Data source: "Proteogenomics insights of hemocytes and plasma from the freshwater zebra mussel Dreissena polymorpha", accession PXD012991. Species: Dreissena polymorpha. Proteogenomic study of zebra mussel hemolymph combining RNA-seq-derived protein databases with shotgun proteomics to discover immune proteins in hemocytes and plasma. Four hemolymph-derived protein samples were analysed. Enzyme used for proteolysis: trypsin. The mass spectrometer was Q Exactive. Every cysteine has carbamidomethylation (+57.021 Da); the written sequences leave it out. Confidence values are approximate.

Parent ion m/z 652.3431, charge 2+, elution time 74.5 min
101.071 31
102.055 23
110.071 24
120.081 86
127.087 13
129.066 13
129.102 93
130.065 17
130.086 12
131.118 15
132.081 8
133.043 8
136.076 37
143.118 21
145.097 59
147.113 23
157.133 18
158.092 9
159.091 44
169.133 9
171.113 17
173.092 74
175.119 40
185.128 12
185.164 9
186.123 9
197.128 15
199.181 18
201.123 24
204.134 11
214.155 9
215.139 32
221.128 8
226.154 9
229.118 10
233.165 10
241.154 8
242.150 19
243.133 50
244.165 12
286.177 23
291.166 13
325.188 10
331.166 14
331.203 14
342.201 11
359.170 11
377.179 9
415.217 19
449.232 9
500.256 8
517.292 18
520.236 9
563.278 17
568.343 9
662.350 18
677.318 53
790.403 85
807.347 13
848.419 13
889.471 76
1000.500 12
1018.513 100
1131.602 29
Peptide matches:
- TAIEVLCWGVR (very high)
Mods: only the fixed ones | Elemental formula: C58H94N16O16S | Intensity explained: 54% | Cleavages seen: 7 of 10 | From protein: C2 domain-containing protein (DPMN_167855, A0A9D4EZK8) | Organism: Dreissena polymorpha | Neutral mass: 1302.672 Da | Residues whose order the peaks leave open: T1-A2, W8-V10
Explained peaks:
101.071 31 none
102.055 23 imm E
110.071 24 none
120.081 86 none
127.087 13 none
129.066 13 none
129.102 93 none
130.065 17 none
130.086 12 none
131.118 15 none
132.081 8 none
133.043 8 imm C(cam)
136.076 37 none
143.118 21 none
145.097 59 a2
147.113 23 none
157.133 18 int(AI-CO)
158.092 9 y1-NH3
159.091 44 imm W
169.133 9 none
171.113 17 none
173.092 74 b2
175.119 40 y1
185.128 12 int(AI)
185.164 9 none
186.123 9 none
197.128 15 none
199.181 18 none
201.123 24 int(EV-CO)
204.134 11 none
214.155 9 none
215.139 32 int(IE-CO)
221.128 8 none
226.154 9 none
229.118 10 int(EV)
233.165 10 none
241.154 8 none
242.150 19 none
243.133 50 int(IE)
244.165 12 none
286.177 23 b3
291.166 13 none
325.188 10 none
331.166 14 none
331.203 14 none
342.201 11 int(IEV)
359.170 11 none
377.179 9 none
415.217 19 b4
449.232 9 none
500.256 8 y4-NH3
517.292 18 y4
520.236 9 none
563.278 17 none
568.343 9 none
662.350 18 none
677.318 53 y5
790.403 85 y6
807.347 13 none
848.419 13 none
889.471 76 y7
1000.500 12 y8-H2O
1018.513 100 y8
1131.602 29 y9